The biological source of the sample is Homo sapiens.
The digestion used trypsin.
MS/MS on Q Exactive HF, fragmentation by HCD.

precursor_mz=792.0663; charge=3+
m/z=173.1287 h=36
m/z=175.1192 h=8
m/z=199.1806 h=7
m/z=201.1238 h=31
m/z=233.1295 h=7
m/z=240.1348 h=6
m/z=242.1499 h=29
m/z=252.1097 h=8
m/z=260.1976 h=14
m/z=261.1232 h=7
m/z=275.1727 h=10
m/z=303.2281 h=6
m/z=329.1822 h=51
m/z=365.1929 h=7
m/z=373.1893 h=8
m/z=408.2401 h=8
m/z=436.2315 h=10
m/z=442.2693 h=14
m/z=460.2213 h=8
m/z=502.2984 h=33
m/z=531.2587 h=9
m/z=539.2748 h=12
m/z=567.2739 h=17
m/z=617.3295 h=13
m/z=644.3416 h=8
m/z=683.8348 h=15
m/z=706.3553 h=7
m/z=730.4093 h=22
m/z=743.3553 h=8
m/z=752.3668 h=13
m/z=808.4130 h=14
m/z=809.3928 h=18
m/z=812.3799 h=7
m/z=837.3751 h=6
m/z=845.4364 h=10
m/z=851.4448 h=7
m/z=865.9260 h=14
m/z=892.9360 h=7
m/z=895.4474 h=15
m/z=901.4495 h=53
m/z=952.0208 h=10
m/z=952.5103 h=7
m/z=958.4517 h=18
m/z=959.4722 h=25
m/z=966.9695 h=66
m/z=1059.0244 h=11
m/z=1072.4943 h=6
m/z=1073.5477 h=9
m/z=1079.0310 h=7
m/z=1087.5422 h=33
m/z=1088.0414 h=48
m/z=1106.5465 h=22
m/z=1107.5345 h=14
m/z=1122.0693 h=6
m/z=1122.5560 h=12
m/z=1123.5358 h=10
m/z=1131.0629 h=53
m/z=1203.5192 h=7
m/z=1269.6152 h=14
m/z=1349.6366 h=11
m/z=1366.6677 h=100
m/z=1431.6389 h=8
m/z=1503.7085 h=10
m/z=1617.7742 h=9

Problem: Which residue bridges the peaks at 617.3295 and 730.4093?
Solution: Spacing 113.0798 -> leucine or isoleucine (L/I), residue mass 113.0841.

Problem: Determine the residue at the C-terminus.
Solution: It is lysine (K).

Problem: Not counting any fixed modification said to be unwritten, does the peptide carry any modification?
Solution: Reportable modification: yes; propionylation on K4.

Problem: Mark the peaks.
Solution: y2 = 260.20; y4 = 502.30; y5 = 617.33; y6 = 730.41; y7 = 845.44; y8 = 959.47; y9 = 1106.55; y10 = 1269.62; y11 = 1366.67; y11++ = 683.83; y12 = 1503.71; y12++ = 752.37; y13 = 1617.77; y13++ = 809.39; y14++ = 865.93; y15++ = 901.45; y16++ = 966.97; y17++ = 1059.02; y17+++ = 706.36; y18++ = 1087.54; y19++ = 1131.06; b2 = 201.12; b4 = 442.27; b6 = 644.34; b8++ = 436.23; y11-NH3 = 1349.64; y12-H2O++ = 743.36; y15-NH3++ = 892.94; y16-NH3++ = 958.45; y18-NH3++ = 1079.03; y19-H2O++ = 1122.07; y19-NH3++ = 1122.56; b3-H2O = 240.13; a2 = 173.13; internal PY-CO = 233.13; internal GK[Propionyl] = 242.15; internal NH = 252.11; internal PY = 261.12; internal SGK[Propionyl] = 329.18; internal LNH = 365.19; internal GK[Propionyl]M = 373.19; internal SGK[Propionyl]M = 460.22; y18++ M+1 = 1088.04

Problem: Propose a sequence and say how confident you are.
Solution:
1. ISGK[Propionyl]MALNHPYFNDLDNQIK | 0.90